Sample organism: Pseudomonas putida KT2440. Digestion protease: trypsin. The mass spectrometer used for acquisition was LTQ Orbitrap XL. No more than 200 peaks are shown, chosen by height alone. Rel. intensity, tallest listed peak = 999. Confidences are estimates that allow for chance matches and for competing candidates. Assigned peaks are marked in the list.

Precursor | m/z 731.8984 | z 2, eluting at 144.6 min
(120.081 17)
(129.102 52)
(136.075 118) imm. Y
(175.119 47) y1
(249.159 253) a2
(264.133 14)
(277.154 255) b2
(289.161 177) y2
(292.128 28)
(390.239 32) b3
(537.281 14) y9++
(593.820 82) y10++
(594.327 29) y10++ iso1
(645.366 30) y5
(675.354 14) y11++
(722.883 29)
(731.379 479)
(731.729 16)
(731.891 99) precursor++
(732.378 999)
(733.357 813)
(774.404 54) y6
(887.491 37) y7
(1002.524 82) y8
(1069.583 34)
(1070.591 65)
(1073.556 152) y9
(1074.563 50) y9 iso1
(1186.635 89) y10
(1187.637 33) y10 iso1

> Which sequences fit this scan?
{"LYLADLEIKDNR": 0.99}